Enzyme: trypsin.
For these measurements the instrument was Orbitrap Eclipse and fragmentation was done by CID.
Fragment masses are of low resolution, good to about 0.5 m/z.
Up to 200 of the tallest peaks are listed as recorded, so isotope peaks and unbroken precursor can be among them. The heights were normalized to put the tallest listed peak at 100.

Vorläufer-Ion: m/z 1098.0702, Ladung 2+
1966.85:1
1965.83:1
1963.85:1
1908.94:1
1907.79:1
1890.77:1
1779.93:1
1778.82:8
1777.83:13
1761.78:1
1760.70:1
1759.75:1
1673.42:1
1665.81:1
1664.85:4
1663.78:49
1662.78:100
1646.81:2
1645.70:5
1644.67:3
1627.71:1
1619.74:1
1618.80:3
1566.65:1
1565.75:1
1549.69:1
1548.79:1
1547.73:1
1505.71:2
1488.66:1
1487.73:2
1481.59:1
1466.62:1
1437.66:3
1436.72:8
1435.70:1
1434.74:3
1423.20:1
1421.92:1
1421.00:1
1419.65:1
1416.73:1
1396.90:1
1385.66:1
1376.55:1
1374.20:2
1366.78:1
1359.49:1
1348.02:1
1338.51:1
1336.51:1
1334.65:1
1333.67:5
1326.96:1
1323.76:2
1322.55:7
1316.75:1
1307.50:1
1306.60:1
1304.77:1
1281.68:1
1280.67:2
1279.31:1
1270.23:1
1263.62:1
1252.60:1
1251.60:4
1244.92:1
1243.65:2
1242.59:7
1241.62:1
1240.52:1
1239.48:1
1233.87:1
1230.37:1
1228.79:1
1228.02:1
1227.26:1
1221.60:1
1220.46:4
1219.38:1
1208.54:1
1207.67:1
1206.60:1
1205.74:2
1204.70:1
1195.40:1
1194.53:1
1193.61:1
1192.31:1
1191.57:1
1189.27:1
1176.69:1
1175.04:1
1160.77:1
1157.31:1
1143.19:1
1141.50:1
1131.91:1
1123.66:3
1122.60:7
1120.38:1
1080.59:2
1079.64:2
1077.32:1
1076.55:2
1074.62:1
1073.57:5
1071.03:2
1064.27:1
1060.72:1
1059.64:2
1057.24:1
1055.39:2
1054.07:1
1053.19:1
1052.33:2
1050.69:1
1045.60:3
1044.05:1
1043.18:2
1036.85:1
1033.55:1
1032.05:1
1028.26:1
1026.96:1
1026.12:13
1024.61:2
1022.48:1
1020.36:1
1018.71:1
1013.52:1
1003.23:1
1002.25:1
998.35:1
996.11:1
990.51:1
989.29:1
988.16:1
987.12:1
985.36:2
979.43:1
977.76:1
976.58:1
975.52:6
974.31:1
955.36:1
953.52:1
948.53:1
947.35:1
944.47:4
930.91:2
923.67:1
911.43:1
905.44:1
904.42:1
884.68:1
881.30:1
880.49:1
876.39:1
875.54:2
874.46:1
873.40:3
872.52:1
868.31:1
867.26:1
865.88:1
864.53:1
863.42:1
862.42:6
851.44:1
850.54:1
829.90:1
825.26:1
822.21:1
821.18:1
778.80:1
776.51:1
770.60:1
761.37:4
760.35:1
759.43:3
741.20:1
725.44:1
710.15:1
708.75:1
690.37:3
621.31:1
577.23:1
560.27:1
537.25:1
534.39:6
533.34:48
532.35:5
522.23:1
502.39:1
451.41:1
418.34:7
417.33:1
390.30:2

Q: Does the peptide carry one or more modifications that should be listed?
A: Yes. To report: a TMTpro tag on the N-terminus and carbamidomethylation on C13.

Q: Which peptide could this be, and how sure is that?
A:
#1 (tmtpro)-IDPENAEFLTALC(cam)ELR 99%

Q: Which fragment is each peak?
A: 1662.78 [y(14)], 1663.78 [y(14) iso1], 533.34 [b(2)], 1777.83 [y(15)], 1436.72 [y(12)], 1322.55 [y(11)], 418.34 [b(1)], 1122.60 [y(9)], 862.42 [y(7)], 975.52 [y(8)], 534.39 [b(2) iso1], 1073.57 [b(7)], 1333.67 [b(9)], 1645.70 [y(14)-NH3], 761.37 [y(6)], 1251.60 [y(10)], 1220.46 [b(8)], 944.47 [b(6)], 873.40 [b(5)], 759.43 [b(4)], 1045.60 [a(7)], 690.37 [y(5)], 1434.74 [b(10)], 1437.66 [y(12) iso1], 1618.80 [b(12)], 1123.66 [y(9) iso1], 1644.67 [y(14)-H2O], 390.30 [a(1)], 1646.81 [y(14)-NH3 iso1], 1487.73 [b(11)-H2O], 1055.39 [b(7)-H2O], 976.58 [y(8) iso1], 874.46 [b(5) iso1], 1619.74 [b(12) iso1], 1334.65 [b(9) iso1], 863.42 [y(7) iso1], 760.35 [b(4) iso1], 1221.60 [b(8) iso1], 1488.66 [b(11)-H2O iso1], 1435.70 [b(10) iso1], 1252.60 [y(10) iso1], 1074.62 [b(7) iso1]

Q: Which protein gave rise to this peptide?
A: Interferon-induced protein with tetratricopeptide repeats 5 (IFIT5, Q13325), residues 464 to 479.